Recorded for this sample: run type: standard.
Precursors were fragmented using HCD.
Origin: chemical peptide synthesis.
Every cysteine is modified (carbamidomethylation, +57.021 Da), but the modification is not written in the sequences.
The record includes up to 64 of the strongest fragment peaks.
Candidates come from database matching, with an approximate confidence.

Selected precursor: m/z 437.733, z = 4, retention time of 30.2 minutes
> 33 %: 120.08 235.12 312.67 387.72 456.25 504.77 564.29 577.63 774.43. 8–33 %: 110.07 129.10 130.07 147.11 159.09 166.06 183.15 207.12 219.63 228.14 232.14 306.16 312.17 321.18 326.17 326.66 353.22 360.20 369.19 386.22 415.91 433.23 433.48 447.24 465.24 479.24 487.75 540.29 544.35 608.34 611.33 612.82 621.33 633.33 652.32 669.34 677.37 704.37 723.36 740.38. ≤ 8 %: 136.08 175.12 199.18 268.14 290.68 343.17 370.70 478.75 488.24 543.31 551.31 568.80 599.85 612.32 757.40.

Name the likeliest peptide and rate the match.
QRTPWAPHPLGFQGR [99%]

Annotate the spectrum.
y7	774.43
int. PH	235.12
y8^2+	456.25
y5	564.29
y9^2+	504.77
imm(F)	120.08
y7^2+	387.72
y10^2+	540.29
y3	360.20
b11^2+	621.33
y2	232.14
b3	386.22
b11-NH3^2+	612.82
imm(H)	110.07
b8-NH3^2+	479.24
b6-NH3	723.36
y6	677.37
parent-H2O^4+	433.23
imm(W)	159.09
b3-NH3	369.19
int. PH-CO	207.12
y11^2+	633.33
parent-NH3^4+	433.48
b8^2+	487.75
int. APH	306.16
b5	669.34
b6	740.38
b5-NH3^2+	326.66
b5-H2O^2+	326.17
b5-NH3	652.32
b6^2+	370.70
b8-H2O^2+	478.75
b11-H2O^2+	612.32
y7-NH3	757.40
y3-NH3	343.17
y1	175.12
b2-NH3	268.14

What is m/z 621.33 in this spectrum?
m/z 621.33, ion b11^2+, the first 11 residues (QRTPWAPHPLG), charge 2+.